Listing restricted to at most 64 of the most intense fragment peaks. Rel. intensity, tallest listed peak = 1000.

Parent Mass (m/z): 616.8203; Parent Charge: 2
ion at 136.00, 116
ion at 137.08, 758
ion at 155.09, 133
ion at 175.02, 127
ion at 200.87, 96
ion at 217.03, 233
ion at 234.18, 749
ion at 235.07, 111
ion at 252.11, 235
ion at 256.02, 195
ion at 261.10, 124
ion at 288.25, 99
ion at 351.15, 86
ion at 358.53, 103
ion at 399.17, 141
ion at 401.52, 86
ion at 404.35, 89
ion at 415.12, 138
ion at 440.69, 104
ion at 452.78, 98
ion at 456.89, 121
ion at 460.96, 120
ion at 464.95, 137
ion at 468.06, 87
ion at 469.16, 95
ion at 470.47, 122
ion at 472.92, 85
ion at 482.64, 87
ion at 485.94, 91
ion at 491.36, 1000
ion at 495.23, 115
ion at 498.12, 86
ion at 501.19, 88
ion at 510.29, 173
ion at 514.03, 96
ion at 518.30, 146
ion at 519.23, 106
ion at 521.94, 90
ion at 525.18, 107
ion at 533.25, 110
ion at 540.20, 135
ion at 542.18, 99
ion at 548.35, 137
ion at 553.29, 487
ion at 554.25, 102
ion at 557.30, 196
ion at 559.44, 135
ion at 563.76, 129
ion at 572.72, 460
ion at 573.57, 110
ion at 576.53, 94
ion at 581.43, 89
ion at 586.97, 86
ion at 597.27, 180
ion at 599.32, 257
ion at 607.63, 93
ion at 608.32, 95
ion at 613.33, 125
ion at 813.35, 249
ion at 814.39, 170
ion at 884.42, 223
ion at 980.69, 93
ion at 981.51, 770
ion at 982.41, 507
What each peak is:
155.09	y(1) +K[+8.0142]
256.02	y(2) +T
613.33	y(5) +VEE
813.35	y(7) +AE
884.42	y(8) +A
981.51	y(9) +P
559.44	y(10)^2+ +K[+8.0142]
252.11	b(2) +DK[+8.0142]
137.08	y(1)-18
234.18	b(2)-18
491.36	y(9)^2+ or b(5)
982.41	y(9) M+1
Potential peptides: {"DK[+8.0142]PAAEVEETK[+8.0142]": "99%"}
Formula: C39[13C]12H85N9[15N]4O21
Theoretical neutral mass: 1231.6267 Da
Error: -0.5 ppm
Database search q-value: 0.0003
Source protein: Nucleolar protein 56 (NOP56, Q12460)
Residues: 438-448
Residues the ladder does not order: A5-E6, V7-E9

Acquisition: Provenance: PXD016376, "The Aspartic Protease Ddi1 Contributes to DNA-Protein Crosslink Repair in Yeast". Sample from Saccharomyces cerevisiae. Sample details: material: chromatin fraction. The proteins were cleaved with trypsin. Setup: Orbitrap Fusion, HCD. Low-resolution MS/MS; allow 0.5 m/z on fragment masses.